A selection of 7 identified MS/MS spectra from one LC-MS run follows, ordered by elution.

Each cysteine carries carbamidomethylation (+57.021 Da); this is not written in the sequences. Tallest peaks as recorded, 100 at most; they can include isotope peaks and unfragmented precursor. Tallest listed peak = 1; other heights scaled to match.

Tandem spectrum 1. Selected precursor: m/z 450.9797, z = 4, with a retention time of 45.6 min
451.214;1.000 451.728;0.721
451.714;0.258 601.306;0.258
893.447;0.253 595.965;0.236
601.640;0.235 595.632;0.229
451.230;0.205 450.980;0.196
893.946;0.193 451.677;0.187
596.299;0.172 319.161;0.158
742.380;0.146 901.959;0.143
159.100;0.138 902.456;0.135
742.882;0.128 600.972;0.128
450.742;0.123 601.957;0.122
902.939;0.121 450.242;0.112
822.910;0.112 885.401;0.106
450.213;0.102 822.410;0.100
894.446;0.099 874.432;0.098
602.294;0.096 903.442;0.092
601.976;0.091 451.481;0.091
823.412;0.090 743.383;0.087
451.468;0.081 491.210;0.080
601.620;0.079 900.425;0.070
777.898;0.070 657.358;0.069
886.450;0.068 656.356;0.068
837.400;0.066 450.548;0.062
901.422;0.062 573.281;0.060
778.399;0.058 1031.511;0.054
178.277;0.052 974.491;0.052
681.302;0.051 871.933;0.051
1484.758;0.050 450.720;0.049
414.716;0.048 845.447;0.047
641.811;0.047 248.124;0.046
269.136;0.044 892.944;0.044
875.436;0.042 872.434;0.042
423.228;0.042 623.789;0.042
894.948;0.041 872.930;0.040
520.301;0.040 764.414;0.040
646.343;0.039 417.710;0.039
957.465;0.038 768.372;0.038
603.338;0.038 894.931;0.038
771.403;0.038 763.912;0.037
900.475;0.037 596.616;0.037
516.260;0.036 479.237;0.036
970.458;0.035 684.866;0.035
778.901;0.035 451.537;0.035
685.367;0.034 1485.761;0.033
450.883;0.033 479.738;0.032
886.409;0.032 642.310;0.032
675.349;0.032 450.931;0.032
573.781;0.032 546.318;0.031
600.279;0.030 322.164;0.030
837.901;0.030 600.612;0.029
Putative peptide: TEADGRVVEGNHVVYR (99%)
Calculated mass: 1799.8915 Da
Mass error: -1.0 ppm
Precursor neutral mass: 1799.890 Da
Identified fragments:
  159.100 z1
  248.124 c2
  319.161 c3
  322.164 z2
  414.716 z7(2+)
  423.228 c8(2+)
  450.980 prec(4+)
  451.230 prec(4+) iso1
  451.481 prec(4+) iso2
  479.237 z8(2+)
  479.738 z8(2+) iso1
  491.210 c5
  516.260 c10(2+)
  520.301 z4
  573.281 c11(2+)
  573.781 c11(2+) iso1
  600.972 prec(3+)
  601.306 prec(3+) iso1
  601.640 prec(3+) iso2
  601.976 prec(3+) iso3
  641.811 c12(2+)
  642.310 c12(2+) iso1
  656.356 z11(2+)
  657.358 z5
  684.866 z12(2+)
  685.367 z12(2+) iso1
  742.380 z13(2+)
  742.882 z13(2+) iso1
  743.383 z13(2+) iso2
  771.403 z6
  777.898 z14(2+)
  778.399 z14(2+) iso1
  778.901 z14(2+) iso2
  822.410 c15(2+)
  822.910 c15(2+) iso1
  823.412 c15(2+) iso2
  845.447 c8
  957.465 z8
  974.491 c9
  1031.511 c10
  1484.758 z13+H
  1485.761 z13+H iso1

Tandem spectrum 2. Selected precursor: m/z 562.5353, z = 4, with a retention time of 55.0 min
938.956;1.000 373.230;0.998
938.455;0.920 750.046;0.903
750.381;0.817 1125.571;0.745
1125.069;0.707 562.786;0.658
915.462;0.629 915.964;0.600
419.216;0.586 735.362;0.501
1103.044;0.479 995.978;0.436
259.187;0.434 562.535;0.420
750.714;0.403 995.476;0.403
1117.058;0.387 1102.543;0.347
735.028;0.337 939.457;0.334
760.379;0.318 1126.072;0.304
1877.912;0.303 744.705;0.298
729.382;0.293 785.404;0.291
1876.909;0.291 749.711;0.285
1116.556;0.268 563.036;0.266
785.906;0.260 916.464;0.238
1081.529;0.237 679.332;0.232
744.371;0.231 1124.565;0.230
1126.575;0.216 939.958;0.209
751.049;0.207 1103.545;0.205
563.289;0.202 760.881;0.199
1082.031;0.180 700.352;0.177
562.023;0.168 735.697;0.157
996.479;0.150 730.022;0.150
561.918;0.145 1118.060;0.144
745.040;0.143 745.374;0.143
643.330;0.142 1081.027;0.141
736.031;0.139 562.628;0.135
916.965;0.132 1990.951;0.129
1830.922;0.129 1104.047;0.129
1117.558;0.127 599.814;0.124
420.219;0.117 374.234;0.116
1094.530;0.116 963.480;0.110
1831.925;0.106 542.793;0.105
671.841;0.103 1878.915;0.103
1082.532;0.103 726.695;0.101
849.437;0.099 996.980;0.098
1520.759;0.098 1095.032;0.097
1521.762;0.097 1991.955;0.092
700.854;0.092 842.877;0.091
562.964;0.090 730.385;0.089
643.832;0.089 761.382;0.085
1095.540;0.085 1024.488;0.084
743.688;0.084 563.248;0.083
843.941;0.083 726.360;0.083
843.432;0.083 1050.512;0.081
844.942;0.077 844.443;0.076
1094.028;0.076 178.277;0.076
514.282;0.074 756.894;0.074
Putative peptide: LQNVEVNVGQNATFQCIAGGK (90%)
Calculated mass: 2246.1114 Da
Mass error: +0.3 ppm
Precursor neutral mass: 2246.112 Da
Identified fragments:
  562.535 prec(4+)
  562.786 prec(4+) iso1
  563.036 prec(4+) iso2
  563.289 prec(4+) iso3
  749.711 prec(3+)
  938.455 z18(2+)
  938.956 z18(2+) iso1
  939.457 z18(2+) iso2
  939.958 z18(2+) iso3
  995.476 z19(2+)
  995.978 z19(2+) iso1
  996.479 z19(2+) iso2
  996.980 z19(2+) iso3
  1876.909 z18+H
  1877.912 z18+H iso1
  1878.915 z18+H iso2
  1990.951 z19+H
  1991.955 z19+H iso1

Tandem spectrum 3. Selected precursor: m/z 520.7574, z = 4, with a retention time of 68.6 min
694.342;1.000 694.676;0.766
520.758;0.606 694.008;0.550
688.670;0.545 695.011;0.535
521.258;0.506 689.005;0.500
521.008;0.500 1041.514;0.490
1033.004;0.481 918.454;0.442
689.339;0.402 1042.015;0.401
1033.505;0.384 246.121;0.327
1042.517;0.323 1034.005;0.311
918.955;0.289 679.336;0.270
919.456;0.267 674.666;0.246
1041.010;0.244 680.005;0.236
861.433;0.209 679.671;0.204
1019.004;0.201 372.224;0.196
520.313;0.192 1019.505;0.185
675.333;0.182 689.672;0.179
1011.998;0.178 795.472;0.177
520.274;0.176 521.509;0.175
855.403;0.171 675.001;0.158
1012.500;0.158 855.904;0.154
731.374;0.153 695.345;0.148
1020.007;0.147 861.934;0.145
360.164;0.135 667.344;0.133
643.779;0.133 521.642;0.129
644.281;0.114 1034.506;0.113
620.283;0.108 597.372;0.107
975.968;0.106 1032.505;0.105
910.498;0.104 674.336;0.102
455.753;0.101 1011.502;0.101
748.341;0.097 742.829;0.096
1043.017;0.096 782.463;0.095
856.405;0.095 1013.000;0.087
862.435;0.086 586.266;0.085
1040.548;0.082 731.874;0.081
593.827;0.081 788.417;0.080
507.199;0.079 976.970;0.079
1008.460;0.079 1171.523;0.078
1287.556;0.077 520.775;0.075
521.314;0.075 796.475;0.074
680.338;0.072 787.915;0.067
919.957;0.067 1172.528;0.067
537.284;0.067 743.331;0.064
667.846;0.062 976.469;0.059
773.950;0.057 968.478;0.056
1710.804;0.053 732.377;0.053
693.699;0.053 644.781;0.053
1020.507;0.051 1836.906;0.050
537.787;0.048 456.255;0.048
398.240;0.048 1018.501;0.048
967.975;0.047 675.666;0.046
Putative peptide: EKPKPTPDYLM[Oxidation]QLM[Oxidation]NDK (99%)
Calculated mass: 2079.0017 Da
Mass error: -0.6 ppm
Precursor neutral mass: 2079.000 Da
Identified fragments:
  246.121 z2
  360.164 z3
  372.224 c3
  398.240 c7(2+)
  455.753 c8(2+)
  456.255 c8(2+) iso1
  507.199 z4
  520.758 prec(4+)
  521.008 prec(4+) iso1
  521.258 prec(4+) iso2
  521.509 prec(4+) iso3
  537.284 c9(2+)
  537.787 c9(2+) iso1
  586.266 z9(2+)
  593.827 c10(2+)
  597.372 c5
  620.283 z5
  643.779 z10(2+)
  644.281 z10(2+) iso1
  644.781 z10(2+) iso2
  667.344 c11(2+)
  667.846 c11(2+) iso1
  694.008 prec(3+)
  694.342 prec(3+) iso1
  694.676 prec(3+) iso2
  695.011 prec(3+) iso3
  731.374 c12(2+)
  731.874 c12(2+) iso1
  732.377 c12(2+) iso2
  742.829 z12(2+)
  743.331 z12(2+) iso1
  748.341 z6
  787.915 c13(2+)
  788.417 c13(2+) iso1
  795.472 c7
  796.475 c7 iso1
  855.403 z14(2+)
  855.904 z14(2+) iso1
  856.405 z14(2+) iso2
  861.433 c14(2+)
  861.934 c14(2+) iso1
  862.435 c14(2+) iso2
  910.498 c8
  918.454 c15(2+)
  918.955 c15(2+) iso1
  919.456 c15(2+) iso2
  919.957 c15(2+) iso3
  967.975 z16(2+)
  968.478 z16(2+) iso1
  975.968 c16(2+)
  976.469 c16(2+) iso1
  976.970 c16(2+) iso2
  1008.460 z8
  1171.523 z9
  1172.528 z9+H
  1287.556 z10+H
  1710.804 z14+H

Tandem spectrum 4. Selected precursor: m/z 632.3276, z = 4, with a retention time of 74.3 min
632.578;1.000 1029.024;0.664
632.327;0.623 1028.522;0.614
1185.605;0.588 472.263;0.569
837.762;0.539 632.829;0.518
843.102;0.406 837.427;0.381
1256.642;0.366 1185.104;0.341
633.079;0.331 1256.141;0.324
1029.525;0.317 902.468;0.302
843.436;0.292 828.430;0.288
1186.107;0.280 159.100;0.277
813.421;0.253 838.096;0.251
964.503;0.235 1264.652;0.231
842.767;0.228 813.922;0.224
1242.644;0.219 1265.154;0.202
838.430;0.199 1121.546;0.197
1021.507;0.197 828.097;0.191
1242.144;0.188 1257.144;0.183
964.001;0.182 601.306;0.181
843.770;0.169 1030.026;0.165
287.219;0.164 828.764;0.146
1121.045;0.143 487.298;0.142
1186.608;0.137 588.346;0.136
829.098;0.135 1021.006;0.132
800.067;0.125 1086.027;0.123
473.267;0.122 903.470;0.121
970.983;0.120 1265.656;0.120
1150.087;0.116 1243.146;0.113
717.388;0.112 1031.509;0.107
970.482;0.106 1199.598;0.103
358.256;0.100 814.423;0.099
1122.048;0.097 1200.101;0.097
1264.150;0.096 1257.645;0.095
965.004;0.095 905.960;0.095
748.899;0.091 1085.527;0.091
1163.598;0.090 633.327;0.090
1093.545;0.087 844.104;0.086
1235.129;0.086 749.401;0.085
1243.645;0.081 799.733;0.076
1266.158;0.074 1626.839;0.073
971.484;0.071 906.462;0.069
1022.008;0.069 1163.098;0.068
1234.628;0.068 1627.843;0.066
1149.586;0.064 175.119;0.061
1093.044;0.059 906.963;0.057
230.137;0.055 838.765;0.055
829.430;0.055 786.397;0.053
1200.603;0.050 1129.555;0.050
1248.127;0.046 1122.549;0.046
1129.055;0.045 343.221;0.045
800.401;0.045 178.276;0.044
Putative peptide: LRAETEQGEQQRQLLEEELAR (99%)
Calculated mass: 2525.2834 Da
Mass error: -0.8 ppm
Precursor neutral mass: 2525.281 Da
Identified fragments:
  159.100 z1
  175.119 y1
  230.137 z2
  287.219 c2
  343.221 z3
  358.256 c3
  472.263 z4
  473.267 z4 iso1
  487.298 c4
  588.346 c5
  601.306 z5
  632.327 prec(4+)
  632.578 prec(4+) iso1
  632.829 prec(4+) iso2
  633.079 prec(4+) iso3
  717.388 c6
  748.899 z12(2+)
  749.401 z12(2+) iso1
  786.397 c13(2+)
  799.733 z20(3+)
  800.067 z20(3+) iso1
  800.401 z20(3+) iso2
  813.421 z13(2+)
  813.922 z13(2+) iso1
  814.423 z13(2+) iso2
  842.767 prec(3+)
  843.102 prec(3+) iso1
  843.436 prec(3+) iso2
  843.770 prec(3+) iso3
  902.468 c8
  903.470 c8 iso1
  905.960 z15(2+)
  906.462 z15(2+) iso1
  906.963 z15(2+) iso2
  964.001 c16(2+)
  964.503 c16(2+) iso1
  965.004 c16(2+) iso2
  970.482 z16(2+)
  970.983 z16(2+) iso1
  971.484 z16(2+) iso2
  1021.006 z17(2+)
  1021.507 z17(2+) iso1
  1022.008 z17(2+) iso2
  1028.522 c17(2+)
  1029.024 c17(2+) iso1
  1029.525 c17(2+) iso2
  1030.026 c17(2+) iso3
  1031.509 c9
  1085.527 z18(2+)
  1086.027 z18(2+) iso1
  1093.044 c18(2+)
  1093.545 c18(2+) iso1
  1121.045 z19(2+)
  1121.546 z19(2+) iso1
  1122.048 z19(2+) iso2
  1122.549 z19(2+) iso3
  1149.586 c19(2+)
  1150.087 c19(2+) iso1
  1185.104 c20(2+)
  1185.605 c20(2+) iso1
  1186.107 c20(2+) iso2
  1186.608 c20(2+) iso3
  1626.839 z13+H
  1627.843 z13+H iso1

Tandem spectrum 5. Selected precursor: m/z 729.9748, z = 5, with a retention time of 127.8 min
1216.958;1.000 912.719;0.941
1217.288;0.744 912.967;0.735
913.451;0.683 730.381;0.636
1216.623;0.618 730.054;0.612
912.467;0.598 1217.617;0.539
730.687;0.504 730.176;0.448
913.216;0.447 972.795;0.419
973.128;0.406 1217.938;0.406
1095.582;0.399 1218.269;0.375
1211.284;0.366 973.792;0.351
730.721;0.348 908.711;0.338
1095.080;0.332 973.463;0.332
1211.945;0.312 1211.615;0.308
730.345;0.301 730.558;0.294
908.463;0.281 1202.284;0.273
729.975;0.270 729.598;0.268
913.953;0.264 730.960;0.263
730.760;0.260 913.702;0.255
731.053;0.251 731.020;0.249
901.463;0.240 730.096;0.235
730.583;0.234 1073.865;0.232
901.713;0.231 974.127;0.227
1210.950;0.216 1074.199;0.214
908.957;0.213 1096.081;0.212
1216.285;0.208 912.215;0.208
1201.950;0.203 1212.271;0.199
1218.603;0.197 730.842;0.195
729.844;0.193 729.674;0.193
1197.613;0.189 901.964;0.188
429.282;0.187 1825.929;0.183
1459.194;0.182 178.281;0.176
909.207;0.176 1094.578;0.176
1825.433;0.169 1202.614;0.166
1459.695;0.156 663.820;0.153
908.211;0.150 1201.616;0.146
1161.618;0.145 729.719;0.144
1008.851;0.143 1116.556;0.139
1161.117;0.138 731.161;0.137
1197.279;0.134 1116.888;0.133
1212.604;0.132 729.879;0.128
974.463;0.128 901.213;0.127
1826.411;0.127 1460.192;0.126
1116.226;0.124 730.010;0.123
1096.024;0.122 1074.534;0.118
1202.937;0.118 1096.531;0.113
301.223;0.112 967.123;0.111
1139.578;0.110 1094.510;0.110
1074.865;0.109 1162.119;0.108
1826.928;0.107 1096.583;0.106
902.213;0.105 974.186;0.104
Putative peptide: LIGQHLNGLGLNQTVDLLM[Oxidation]QESGCRLEHPSATK (90%)
Calculated mass: 3644.8403 Da
Mass error: -0.7 ppm
Precursor neutral mass: 3644.838 Da
Identified fragments:
  301.223 c3
  429.282 c4
  663.820 z12(2+)
  729.975 prec(5+)
  912.215 prec(4+)
  912.467 prec(4+) iso1
  912.719 prec(4+) iso2
  912.967 prec(4+) iso3
  1161.117 c21(2+)
  1161.618 c21(2+) iso1
  1162.119 c21(2+) iso2

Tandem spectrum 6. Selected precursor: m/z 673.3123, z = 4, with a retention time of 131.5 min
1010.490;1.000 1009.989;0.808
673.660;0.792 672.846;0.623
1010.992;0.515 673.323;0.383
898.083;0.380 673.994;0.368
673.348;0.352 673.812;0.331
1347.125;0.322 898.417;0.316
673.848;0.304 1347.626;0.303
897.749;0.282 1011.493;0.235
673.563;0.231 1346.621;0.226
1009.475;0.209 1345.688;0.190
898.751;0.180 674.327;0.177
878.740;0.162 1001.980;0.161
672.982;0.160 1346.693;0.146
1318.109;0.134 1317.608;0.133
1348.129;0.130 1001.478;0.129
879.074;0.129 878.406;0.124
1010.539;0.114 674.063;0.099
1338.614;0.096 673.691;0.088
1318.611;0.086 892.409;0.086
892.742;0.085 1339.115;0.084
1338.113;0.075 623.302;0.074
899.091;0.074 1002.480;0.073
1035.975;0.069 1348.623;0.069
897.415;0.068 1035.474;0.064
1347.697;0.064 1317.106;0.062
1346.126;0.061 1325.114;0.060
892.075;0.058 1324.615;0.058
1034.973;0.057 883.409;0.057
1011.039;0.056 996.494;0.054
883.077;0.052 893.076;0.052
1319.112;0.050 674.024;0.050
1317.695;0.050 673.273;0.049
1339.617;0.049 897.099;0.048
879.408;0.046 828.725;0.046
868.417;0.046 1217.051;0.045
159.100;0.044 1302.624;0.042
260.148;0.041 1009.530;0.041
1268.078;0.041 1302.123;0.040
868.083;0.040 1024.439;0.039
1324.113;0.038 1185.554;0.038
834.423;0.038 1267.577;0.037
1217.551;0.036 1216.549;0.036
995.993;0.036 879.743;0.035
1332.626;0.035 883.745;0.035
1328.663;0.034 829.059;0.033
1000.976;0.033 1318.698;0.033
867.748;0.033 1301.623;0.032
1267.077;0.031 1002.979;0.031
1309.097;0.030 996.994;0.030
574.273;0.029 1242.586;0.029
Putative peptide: TCPQEVYELMLGCWQREPHTR (90%)
Calculated mass: 2689.2199 Da
Mass error: +0.1 ppm
Precursor neutral mass: 2689.220 Da
Identified fragments:
  159.100 z1
  260.148 z2
  623.302 z5
  897.415 prec(3+)
  1024.439 c8
  1034.973 c16(2+)
  1035.474 c16(2+) iso1
  1035.975 c16(2+) iso2
  1216.549 c19(2+)
  1217.051 c19(2+) iso1
  1217.551 c19(2+) iso2
  1267.077 c20(2+)
  1267.577 c20(2+) iso1
  1268.078 c20(2+) iso2

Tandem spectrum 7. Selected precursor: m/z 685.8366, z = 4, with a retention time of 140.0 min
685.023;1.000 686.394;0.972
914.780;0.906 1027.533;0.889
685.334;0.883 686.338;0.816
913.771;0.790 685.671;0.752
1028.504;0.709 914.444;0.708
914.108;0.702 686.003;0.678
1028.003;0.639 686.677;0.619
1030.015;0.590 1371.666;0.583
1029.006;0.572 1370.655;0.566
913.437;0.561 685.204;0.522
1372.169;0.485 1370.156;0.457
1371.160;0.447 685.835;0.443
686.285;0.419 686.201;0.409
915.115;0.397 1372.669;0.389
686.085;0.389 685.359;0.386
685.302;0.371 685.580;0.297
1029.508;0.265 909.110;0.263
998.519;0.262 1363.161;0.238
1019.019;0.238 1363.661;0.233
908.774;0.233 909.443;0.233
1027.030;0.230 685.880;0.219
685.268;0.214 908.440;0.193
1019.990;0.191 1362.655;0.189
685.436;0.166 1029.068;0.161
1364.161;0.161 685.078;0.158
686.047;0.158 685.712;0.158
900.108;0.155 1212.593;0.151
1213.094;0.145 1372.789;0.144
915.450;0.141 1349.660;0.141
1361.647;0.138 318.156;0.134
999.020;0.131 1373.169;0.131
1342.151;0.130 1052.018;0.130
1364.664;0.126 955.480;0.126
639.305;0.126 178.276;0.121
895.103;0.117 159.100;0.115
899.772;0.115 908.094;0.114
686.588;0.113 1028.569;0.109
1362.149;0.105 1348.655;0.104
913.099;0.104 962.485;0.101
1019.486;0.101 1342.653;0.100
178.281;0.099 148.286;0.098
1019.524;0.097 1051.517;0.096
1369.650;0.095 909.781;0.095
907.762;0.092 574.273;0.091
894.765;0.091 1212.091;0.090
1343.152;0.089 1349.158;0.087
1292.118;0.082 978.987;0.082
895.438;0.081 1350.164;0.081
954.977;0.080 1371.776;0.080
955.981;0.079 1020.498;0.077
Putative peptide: YHQFIVECHGNTLLPQFLGM[Oxidation]YR isolated at M+1 (90%)
Calculated mass: 2738.3097 Da
Precursor neutral mass: 2739.317 Da (M+1 peak)
Identified fragments:
  159.100 z1
  318.156 c2
  639.305 z5
  685.580 prec(4+)
  685.835 prec(4+) iso1
  913.771 prec(3+)
  914.108 prec(3+) iso1
  914.444 prec(3+) iso2
  914.780 prec(3+) iso3
  1051.517 c17(2+)
  1052.018 c17(2+) iso1
  1212.091 z20(2+)
  1212.593 z20(2+) iso1
  1213.094 z20(2+) iso2
  1370.156 prec(2+)
  1370.655 prec(2+) iso1
  1371.160 prec(2+) iso2
  1371.666 prec(2+) iso3

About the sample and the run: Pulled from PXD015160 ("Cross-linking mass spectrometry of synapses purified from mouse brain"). The sample derives from Mus musculus. Sample details: material: hippocampal synaptosomes; treatment: DSSO cross-linking. Proteins were digested with trypsin. Instrument = LTQ Orbitrap; fragmentation = ETD.